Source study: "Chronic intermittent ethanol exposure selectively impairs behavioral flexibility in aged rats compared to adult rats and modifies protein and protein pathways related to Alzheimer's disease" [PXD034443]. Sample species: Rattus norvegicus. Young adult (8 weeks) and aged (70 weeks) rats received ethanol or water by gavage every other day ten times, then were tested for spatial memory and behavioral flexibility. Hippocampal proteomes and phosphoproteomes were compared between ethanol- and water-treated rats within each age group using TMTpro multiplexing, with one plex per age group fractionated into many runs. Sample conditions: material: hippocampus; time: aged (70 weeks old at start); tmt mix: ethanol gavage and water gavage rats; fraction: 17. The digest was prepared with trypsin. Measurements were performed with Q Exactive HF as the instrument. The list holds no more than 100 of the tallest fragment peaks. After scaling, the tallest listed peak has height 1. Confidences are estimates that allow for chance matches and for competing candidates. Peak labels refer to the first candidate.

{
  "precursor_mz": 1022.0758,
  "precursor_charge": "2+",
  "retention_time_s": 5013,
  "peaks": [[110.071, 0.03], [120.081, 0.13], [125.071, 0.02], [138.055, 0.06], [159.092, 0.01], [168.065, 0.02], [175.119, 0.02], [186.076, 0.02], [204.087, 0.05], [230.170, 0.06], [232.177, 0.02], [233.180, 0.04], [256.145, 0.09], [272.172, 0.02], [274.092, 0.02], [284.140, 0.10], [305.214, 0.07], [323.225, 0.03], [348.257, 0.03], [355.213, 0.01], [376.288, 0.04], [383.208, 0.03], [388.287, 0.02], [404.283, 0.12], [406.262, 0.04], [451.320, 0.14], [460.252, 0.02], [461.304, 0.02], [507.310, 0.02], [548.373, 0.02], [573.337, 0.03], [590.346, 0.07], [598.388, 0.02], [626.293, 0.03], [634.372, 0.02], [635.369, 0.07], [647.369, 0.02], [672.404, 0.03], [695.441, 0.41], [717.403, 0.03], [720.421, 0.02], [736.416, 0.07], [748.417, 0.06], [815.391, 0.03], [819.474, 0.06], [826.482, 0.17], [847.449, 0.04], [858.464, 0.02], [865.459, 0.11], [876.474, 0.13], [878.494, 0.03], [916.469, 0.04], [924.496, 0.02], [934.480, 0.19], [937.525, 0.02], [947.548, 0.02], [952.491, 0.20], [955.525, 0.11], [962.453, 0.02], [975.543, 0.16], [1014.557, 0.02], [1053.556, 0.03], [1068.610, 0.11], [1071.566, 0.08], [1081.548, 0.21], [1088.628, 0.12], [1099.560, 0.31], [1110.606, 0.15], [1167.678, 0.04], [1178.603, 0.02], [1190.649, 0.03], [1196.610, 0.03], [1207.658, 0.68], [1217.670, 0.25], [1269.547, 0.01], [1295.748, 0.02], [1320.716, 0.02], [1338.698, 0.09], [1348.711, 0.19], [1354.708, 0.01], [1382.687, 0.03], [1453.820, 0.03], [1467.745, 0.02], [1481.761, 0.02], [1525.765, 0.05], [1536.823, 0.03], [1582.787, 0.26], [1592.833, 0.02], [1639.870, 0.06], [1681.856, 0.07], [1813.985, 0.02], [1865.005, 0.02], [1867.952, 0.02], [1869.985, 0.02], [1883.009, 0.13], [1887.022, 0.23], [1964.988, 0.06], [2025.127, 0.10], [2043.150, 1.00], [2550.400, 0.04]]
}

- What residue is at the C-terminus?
  It is lysine (K).

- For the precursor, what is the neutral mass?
  2042.137 Da, obtained as 2 × (m/z − 1.00728).

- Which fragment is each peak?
  120.081 -> Imm-F | 305.214 -> tag ion | 376.288 -> a1 | 404.283 -> b1 | 451.320 -> y1 | 461.304 -> b2 | 590.346 -> b3 | 598.388 -> y2 | 647.369 -> b4 | 695.441 -> y3 | 720.421 -> a5 | 748.417 -> b5 | 826.482 -> y4 | 858.464 -> b6-H2O | 876.474 -> b6 | 947.548 -> a7 | 955.525 -> y5 | 975.543 -> b7 | 1068.610 -> y6 | 1088.628 -> b8 | 1167.678 -> y7 | 1217.670 -> b9 | 1295.748 -> y8 | 1320.716 -> a10 | 1348.711 -> b10 | 1592.833 -> b12 | 1639.870 -> y12 | 2043.150 -> precursor

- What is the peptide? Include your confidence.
  1) (+304.21)-VGEGTQVLEMPFK(+304.21) (0.99)

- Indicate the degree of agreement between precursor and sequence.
  The mass error is +0.1 ppm, as the calculated m/z is 1022.0756.

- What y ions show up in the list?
  y1, y2, y3, y4, y5, y6, y7, y8 and y12.

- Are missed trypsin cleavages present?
  Zero.